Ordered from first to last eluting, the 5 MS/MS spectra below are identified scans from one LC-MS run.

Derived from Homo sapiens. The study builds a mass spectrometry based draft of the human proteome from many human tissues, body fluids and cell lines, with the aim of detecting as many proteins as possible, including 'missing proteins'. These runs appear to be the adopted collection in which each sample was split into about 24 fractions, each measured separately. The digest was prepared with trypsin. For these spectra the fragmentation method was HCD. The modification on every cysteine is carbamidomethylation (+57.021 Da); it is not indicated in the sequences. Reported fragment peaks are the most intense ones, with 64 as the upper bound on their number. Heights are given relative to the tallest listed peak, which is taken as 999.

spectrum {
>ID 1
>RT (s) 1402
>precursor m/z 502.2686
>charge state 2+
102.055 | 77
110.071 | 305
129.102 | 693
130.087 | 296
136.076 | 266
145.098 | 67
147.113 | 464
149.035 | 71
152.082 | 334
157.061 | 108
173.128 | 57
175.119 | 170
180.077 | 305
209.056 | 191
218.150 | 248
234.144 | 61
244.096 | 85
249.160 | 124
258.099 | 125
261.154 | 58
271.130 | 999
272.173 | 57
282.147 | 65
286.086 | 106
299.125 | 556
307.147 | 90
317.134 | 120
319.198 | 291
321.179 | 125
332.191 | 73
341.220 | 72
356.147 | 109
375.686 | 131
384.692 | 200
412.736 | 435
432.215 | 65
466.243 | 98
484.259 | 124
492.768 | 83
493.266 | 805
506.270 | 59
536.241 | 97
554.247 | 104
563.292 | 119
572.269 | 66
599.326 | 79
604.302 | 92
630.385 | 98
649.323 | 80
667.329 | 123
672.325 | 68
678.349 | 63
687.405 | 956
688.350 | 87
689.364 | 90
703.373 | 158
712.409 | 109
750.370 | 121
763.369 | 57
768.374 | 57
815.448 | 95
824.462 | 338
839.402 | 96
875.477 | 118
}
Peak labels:
147.113,y1 +K
218.150,y2 +A
319.198,y3 +T
630.385,y6 +PTI
687.405,y7 +G
824.462,y8 +H
412.736,y8^2
180.077,b1 +(+42.01)-H
317.134,b2 +H
129.102,y1-H2O
130.087,y1-NH3
299.125,b2-H2O
356.147,b3-H2O
554.247,b5-H2O
667.329,b6-H2O
768.374,b7-H2O
384.692,b7-H2O^2
152.082,a1
493.266,parent-H2O^2
110.071,immonium H
Best candidate: (+42.01)-HHGPTITAK
Confidence in the match: confident, 99%

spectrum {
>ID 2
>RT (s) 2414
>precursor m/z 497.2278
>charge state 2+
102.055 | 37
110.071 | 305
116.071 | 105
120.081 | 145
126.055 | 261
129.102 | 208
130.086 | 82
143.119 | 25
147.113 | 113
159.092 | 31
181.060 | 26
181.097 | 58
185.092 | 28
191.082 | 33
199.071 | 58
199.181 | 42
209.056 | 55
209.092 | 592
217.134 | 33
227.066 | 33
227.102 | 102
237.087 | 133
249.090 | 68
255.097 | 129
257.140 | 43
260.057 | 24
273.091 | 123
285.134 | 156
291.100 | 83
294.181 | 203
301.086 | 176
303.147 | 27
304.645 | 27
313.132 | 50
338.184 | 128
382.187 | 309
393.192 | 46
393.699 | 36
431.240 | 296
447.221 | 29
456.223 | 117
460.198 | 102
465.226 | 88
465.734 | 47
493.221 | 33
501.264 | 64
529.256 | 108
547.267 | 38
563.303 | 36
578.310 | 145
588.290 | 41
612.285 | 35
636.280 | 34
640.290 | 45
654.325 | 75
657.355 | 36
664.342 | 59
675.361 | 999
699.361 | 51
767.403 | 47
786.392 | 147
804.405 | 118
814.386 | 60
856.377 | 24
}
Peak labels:
147.113,y1 +K
294.181,y2 +F
431.240,y3 +H
578.310,y4 +F
675.361,y5 +P
338.184,y5^2
804.405,y6 +E
129.102,y1-H2O
130.086,y1-NH3
786.392,y6-H2O
393.699,y6-H2O^2
255.097,b2-CH4SO
301.086,b2-H2O
636.280,b5-CH4SO
291.100,a2
465.226,parent-CH4SO^2
209.092,int(EP-H2O)
227.102,int(EP)
257.140,int(FH-CO)
285.134,int(FH)
382.187,int(PFH)
529.256,int(PFHF)
102.055,immonium E
110.071,immonium H
120.081,immonium F
Best candidate: (+42.01)-M(+15.99)EPFHFK
Confidence in the match: confident, 99%

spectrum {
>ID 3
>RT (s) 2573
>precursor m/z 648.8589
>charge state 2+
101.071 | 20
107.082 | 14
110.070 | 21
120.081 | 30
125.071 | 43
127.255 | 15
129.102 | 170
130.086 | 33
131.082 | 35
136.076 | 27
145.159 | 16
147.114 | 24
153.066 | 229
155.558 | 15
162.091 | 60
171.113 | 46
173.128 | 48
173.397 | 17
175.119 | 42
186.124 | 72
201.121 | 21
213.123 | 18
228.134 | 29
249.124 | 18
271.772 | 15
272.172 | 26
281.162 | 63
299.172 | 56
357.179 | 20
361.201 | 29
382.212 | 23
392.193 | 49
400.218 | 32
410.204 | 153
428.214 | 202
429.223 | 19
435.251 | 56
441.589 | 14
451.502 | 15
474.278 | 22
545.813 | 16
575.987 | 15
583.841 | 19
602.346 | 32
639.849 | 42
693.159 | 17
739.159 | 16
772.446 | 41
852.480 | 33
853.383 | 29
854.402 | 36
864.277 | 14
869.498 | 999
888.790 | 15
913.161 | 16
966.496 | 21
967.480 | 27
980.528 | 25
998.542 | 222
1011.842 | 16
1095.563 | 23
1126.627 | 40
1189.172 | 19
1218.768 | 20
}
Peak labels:
175.119,y1 +R
361.201,y2 +W
474.278,y3 +I
602.346,y4 +Q
772.446,y6 +GL
869.498,y7 +P
435.251,y7^2
998.542,y8 +E
1126.627,y9 +K
299.172,b3 +(+42.01)-AGK
428.214,b4 +E
852.480,y7-NH3
980.528,y8-H2O
153.066,b2-H2O
281.162,b3-H2O
410.204,b4-H2O
400.218,a4
639.849,parent-H2O^2
171.113,int(GL)
186.124,int(GK)
101.071,immonium Q
Best candidate: (+42.01)-AGKEPGLQIWR
Confidence in the match: confident, 99%

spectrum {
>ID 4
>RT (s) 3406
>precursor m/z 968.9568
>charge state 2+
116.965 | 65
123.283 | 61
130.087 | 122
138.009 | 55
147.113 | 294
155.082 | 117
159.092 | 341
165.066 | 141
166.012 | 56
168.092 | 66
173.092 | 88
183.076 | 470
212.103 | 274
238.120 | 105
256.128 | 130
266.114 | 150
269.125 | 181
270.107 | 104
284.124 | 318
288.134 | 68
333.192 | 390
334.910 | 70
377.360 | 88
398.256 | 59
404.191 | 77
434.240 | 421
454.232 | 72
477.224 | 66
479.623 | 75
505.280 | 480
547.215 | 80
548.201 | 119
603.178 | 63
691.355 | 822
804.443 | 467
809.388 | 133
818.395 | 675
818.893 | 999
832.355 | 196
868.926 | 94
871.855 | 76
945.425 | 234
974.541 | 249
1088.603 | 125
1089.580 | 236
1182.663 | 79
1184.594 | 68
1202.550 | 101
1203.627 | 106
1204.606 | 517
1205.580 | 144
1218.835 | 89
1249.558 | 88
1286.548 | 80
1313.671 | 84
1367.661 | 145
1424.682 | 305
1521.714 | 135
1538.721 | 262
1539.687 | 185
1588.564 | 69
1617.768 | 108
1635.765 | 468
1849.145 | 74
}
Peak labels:
147.113,y1 +K
333.192,y2 +W
434.240,y3 +T
505.280,y4 +A
691.355,y5 +W
804.443,y6 +I
974.541,y8 +GI
1088.603,y9 +N
1203.627,y10 +D
130.087,y1-NH3
1617.768,y14-NH3
809.388,y14-NH3^2
269.125,int(PNG)
547.215,int(PNGYD)
159.092,immonium W
Best candidate: (+43.01)-ASTPNGYDNGIIWATWK
Confidence in the match: fairly confident, 90%

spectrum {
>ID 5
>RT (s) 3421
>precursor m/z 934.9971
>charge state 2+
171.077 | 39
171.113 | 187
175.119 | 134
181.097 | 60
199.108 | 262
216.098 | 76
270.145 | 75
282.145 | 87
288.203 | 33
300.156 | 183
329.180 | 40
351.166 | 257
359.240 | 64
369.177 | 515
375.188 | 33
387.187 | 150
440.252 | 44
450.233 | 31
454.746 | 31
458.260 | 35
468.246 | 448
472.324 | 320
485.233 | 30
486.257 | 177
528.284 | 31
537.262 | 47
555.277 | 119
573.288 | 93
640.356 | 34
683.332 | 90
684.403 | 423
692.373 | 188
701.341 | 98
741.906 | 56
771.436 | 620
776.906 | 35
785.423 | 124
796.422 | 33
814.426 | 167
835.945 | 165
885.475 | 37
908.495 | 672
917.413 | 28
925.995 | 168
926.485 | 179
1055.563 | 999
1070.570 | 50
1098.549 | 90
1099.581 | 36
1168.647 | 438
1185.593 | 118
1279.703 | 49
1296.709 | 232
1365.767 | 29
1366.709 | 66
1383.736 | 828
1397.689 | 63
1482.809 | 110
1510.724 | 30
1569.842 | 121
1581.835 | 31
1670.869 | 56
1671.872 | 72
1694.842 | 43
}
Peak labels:
175.119,y1 +R
288.203,y2 +I
359.240,y3 +A
472.324,y4 +L
684.403,y6 +PD
771.436,y7 +S
908.495,y8 +H
454.746,y8^2
1055.563,y9 +F
528.284,y9^2
1168.647,y10 +I
1296.709,y11 +Q
1383.736,y12 +S
692.373,y12^2
1482.809,y13 +V
741.906,y13^2
1569.842,y14 +S
785.423,y14^2
1670.869,y15 +T
835.945,y15^2
885.475,y16^2 +V
199.108,b2 +(+42.01)-GV
300.156,b3 +T
387.187,b4 +S
486.257,b5 +V
573.288,b6 +S
701.341,b7 +Q
814.426,b8 +I
1098.549,b10 +FH
1185.593,b11 +S
1366.709,y12-NH3
776.906,y14-NH3^2
181.097,b2-H2O
282.145,b3-H2O
369.177,b4-H2O
468.246,b5-H2O
555.277,b6-H2O
683.332,b7-H2O
796.422,b8-H2O
171.113,a2
458.260,a5
1070.570,a10
925.995,parent-H2O^2
926.485,parent-NH3^2
216.098,int(SQ)
329.180,int(SQI)
375.188,int(TSVS)
1671.872,y15 13C
Best candidate: (+42.01)-GVTSVSQIFHSPDLAIR
Confidence in the match: confident, 99%